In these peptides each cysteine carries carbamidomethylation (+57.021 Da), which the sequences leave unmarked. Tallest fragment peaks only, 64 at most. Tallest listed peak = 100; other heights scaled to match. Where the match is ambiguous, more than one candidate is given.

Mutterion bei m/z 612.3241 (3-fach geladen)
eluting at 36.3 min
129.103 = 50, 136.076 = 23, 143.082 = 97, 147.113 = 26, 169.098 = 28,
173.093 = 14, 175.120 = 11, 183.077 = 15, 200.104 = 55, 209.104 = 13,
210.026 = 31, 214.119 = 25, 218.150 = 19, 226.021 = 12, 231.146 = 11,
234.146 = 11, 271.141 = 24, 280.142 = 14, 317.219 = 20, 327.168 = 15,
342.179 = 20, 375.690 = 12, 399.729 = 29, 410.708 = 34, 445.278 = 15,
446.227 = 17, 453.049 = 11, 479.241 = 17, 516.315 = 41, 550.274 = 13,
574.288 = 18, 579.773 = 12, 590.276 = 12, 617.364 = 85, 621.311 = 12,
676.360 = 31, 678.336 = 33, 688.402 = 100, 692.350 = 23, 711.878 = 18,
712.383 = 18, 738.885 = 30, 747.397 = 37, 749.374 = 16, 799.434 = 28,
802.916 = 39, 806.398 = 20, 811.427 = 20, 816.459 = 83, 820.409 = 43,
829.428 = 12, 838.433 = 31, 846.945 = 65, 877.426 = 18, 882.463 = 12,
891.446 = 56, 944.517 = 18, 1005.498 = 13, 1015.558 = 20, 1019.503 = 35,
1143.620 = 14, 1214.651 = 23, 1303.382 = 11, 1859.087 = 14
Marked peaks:
y1 +K 147.113
y2 +A 218.150
y3 +V 317.219
y4 +Q 445.278
y5 +A 516.315
y6 +T 617.364
y7 +A 688.402
y8 +Q 816.459
y9 +Q 944.517
y10 +A 1015.558
y11 +Q 1143.620
y12 +A 1214.651
y13²⁺ +H 676.360
y14²⁺ +A 711.878
y15²⁺ +A 747.397
y16²⁺ +Q 811.427
y17²⁺ +A 846.945
y18²⁺ +A 882.463
b2 +AA 143.082
b3 +A 214.119
b4 +Q 342.179
b7 +AAH 621.311
b8 +A 692.350
b9 +Q 820.409
b9²⁺ 410.708
b10 +A 891.446
b10²⁺ 446.227
b11 +Q 1019.503
b12²⁺ +Q 574.288
y1-H2O 129.103
y8-NH3 799.434
y8-H2O²⁺ 399.729
y15-NH3²⁺ 738.885
y16-NH3²⁺ 802.916
y17-NH3²⁺ 838.433
internal AT 173.093
internal AQ 200.104
internal AH 209.104
internal AAQ 271.141
internal AAH 280.142
y14²⁺ isotope 712.383
Likeliest peptide: AAAQAAHAQAQQATAQVAK
Confidence: 99%
Modified residues: none
Mass error: +3.2 ppm
Explained intensity: 79%
Bond coverage: 18 of 18
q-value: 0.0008
Order not shown by the fragments: none

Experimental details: Digest: trypsin. Run on Q Exactive, fragmented with HCD.